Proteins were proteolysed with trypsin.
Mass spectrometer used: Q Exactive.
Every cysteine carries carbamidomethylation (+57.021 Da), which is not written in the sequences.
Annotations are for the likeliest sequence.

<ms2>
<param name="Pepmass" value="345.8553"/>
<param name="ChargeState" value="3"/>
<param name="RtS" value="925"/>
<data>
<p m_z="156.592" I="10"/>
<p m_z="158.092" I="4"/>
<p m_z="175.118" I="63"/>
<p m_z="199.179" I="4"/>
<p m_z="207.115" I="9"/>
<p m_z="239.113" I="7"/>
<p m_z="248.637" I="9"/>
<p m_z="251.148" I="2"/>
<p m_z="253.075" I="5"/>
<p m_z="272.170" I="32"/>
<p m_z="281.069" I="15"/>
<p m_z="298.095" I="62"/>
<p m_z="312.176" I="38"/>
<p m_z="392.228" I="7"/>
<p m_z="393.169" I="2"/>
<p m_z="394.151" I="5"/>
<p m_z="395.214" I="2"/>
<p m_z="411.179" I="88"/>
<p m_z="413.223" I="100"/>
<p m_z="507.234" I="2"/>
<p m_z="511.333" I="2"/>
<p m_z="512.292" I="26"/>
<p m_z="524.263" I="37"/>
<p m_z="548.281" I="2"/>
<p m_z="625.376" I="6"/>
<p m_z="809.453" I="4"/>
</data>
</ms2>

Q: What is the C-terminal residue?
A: The residue is arginine (R).

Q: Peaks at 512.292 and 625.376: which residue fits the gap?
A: A residue mass of 113.084, that of leucine or isoleucine (L/I), matches the observed gap of 113.084.

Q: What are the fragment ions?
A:
y1+	175.118
y2+	312.176
y2++	156.592
y3+	413.223
y3++	207.115
y4+	512.292
y5+	625.376
b2+	298.095
b3+	411.179
b4+	524.263
y1-NH3+	158.092
y3-H2O+	395.214
b3-H2O+	393.169
internal-TH	239.113
internal-HL	251.148

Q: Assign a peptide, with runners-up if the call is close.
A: CHLLVTHR (prob. 99%)

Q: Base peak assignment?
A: m/z 413.223 is assigned as y3+, that is, the last 3 residues (THR), charge 1+.

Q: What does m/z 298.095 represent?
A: That's b2+ at m/z 298.095, in other words the first 2 residues (CH), charge 1+.